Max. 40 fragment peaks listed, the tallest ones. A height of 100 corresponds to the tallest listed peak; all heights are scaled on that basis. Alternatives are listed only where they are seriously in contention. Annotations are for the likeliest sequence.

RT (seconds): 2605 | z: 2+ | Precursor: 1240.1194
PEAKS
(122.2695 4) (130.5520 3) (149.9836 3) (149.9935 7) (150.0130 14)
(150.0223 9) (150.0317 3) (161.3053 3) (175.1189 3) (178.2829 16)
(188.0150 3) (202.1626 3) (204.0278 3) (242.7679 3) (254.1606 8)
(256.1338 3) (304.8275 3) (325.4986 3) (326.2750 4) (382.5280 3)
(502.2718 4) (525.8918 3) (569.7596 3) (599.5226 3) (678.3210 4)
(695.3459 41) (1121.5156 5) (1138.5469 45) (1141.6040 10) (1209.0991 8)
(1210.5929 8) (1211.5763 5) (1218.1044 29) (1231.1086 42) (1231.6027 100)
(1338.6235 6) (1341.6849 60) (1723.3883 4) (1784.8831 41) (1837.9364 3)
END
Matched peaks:
  1231.6027 parent-NH3^2
  1341.6849 y12
  1138.5469 b10
  1231.1086 parent-H2O^2
  695.3459 b6
  1784.8831 y16
  1141.6040 y10
  254.1606 b2
  1338.6235 b12
  1121.5156 b10-NH3
  502.2718 y4
  678.3210 b6-NH3
  175.1189 y1
Candidate: RPTPQDNLTDAENGNIQLQAQR [fairly high]
Modified residues: none
Theoretical neutral mass: 2478.2211 Da
Precursor mass error: +1.3 ppm
Intensity explained: 70%
Backbone bonds with an ion: 6 of 21
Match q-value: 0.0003
Source protein: E3 ubiquitin-protein ligase NEDD4 (NEDD4, P46934)
Species: Homo sapiens
Stretches of unproven order: R1-P2, T3-D6, N7-D10, A11-E12, N13-L18, Q19-Q21

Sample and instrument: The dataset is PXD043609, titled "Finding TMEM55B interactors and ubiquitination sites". Species sampled: Homo sapiens. Sample details: strain: U2OS; material: cells; genotype: overexpression of TMEM55B-GFP; extract: GFP immunoprecipitation, gel bands. Proteins were digested with trypsin. Setup: Orbitrap Fusion Lumos, HCD.